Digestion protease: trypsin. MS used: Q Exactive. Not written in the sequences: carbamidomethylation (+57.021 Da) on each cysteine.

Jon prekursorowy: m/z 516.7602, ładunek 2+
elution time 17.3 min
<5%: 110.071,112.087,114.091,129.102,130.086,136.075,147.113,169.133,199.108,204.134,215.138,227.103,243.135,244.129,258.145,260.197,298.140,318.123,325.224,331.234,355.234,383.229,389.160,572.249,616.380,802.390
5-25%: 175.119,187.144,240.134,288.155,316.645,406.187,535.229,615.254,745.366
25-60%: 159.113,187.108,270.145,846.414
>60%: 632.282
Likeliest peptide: SVTLPEACR
Certainty: high
Theoretical neutral mass: 1031.5070 Da; Precursor mass error: -1.1 ppm; Intensity explained: 88%; Bond coverage: 6 of 8; Order taken from the database: S1-V2, A7-C8
Annotated peaks:
112.087  imm R-17
159.113  a2
175.119  y1
187.108  b2
187.144  int. TL-28
199.108  int. PE-28
215.138  int. TL
227.103  int. PE
270.145  b3-18
288.155  b3
298.140  int. PEA
316.645  y5^2+
318.123  y2-17
383.229  b4-18
389.160  y3-17
406.187  y3
535.229  y4
615.254  y5-17
632.282  y5
745.366  y6
846.414  y7